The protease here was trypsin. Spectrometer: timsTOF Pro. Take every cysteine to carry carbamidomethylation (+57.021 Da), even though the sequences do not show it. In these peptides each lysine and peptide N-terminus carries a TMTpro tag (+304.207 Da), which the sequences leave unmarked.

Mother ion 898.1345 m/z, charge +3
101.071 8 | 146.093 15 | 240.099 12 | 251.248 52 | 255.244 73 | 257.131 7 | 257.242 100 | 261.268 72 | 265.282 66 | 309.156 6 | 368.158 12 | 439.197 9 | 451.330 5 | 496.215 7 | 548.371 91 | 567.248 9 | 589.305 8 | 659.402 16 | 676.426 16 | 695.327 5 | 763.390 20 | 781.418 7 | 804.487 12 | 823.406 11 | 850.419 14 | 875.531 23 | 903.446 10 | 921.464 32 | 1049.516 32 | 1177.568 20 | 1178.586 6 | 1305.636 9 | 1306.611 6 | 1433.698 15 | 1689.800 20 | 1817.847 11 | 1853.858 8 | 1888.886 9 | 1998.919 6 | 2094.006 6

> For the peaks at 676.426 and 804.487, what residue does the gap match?
Observed 128.061, residue mass 128.059, matched to glutamine (Q).

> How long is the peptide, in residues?
Length: 18 residues.

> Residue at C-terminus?
K (lysine).

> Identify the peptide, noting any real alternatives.
DSQQSAQQQQQQQAQQPK (confidence 99%)

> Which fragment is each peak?
101.071: imm. Q
548.371: y2
659.402: y3-NH3
676.426: y3
763.390: b4
804.487: y4
850.419: b5
875.531: y5
903.446: b6-H2O
921.464: b6
1049.516: b7
1177.568: b8
1305.636: b9
1433.698: b10
1689.800: b12
1817.847: b13
1888.886: b14
1998.919: b15-H2O